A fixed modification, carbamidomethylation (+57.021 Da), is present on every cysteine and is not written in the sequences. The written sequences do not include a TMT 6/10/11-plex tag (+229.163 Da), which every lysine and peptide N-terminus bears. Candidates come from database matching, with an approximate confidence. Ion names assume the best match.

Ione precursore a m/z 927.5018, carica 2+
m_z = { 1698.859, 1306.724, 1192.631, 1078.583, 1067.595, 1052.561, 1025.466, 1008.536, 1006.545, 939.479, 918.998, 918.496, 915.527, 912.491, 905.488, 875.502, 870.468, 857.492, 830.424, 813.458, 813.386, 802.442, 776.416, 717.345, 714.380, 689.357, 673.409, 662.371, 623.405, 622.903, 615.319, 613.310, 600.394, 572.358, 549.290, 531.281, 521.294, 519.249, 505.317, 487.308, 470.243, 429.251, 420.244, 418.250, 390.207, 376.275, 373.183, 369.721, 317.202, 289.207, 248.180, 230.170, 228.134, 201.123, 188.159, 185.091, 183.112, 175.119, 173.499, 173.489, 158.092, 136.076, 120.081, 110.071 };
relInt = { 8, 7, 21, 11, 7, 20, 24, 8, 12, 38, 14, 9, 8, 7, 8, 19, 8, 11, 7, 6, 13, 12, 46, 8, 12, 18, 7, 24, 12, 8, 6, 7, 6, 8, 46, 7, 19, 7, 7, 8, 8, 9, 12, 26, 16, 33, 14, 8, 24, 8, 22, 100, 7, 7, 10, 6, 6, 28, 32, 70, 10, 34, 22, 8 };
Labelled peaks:
- 175.119: y_1
- 390.207: y_3
- 519.249: y_4
- 689.357: y_6
- 802.442: y_7
- 915.527: y_8
- 1078.583: y_9
- 1192.631: y_10
- 317.202: b_1
- 418.250: b_2
- 549.290: b_3
- 662.371: b_4
- 776.416: b_5
- 939.479: b_6
- 1052.561: b_7
- 158.092: y_1-NH3
- 373.183: y_3-NH3
- 531.281: b_3-H2O
- 289.207: a_1
- 521.294: a_3
- 918.496: precursor-H2O++
- 228.134: int(IN)
- 136.076: imm. Y
- 230.170: tag ion
- 918.998: precursor-H2O++ iso1
Best hit: STMINYLLGLENTR
Match confidence: secure
Mods: only the fixed ones; Calculated monoisotopic mass: 1852.9920 Da; Precursor error: -1.6 ppm; Intensity explained: 54%; Bond coverage: 11 of 13; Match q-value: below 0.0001; Protein: Sarcalumenin (SRL, F1RK48); Protein positions: 438-451; Protein's organism: Sus scrofa; Measured neutral mass: 1852.989 Da; Stretches of unproven order: G9-L10, N12-T13

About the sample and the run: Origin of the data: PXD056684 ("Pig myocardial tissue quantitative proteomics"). The sample was taken from Sus scrofa domesticus. Sample details: strain: Large White; material: myocardial tissue. enzyme=trypsin. Spectra were acquired by HCD fragmentation; the instrument was Orbitrap Fusion.